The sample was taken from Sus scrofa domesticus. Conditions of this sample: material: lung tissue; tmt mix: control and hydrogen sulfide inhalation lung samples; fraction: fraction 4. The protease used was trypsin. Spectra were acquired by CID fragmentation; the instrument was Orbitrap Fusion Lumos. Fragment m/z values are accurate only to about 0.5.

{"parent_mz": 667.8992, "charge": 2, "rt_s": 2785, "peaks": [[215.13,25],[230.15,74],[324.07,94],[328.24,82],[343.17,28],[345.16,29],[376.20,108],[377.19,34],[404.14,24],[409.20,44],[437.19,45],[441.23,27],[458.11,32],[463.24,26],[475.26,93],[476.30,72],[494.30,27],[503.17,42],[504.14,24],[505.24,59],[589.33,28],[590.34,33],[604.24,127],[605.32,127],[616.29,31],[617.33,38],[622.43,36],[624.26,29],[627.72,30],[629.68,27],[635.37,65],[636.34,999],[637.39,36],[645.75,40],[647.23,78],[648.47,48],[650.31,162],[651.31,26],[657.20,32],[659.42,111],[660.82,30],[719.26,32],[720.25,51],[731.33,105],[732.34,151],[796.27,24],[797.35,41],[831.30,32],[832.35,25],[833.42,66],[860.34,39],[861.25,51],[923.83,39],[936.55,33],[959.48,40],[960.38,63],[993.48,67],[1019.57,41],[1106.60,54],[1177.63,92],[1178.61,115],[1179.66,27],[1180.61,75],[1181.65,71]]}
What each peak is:
* 604.24 = y3
* 376.20 = y1 or a2
* 731.33 = b5
* 475.26 = a3
* 505.24 = y2
* 503.17 = b3
* 959.48 = b7
* 719.26 = y4
* 616.29 = b4
* 404.14 = b2
Shortlist:
* [+229.1629]-SSVLDVEK[+229.1629] (confidence 90%)
Elemental formula: C53[13C]8H105N11[15N]2O19 | Precursor error: -1.5 ppm | Cleavages seen: 6 of 7 | Neutral mass: 1333.784 Da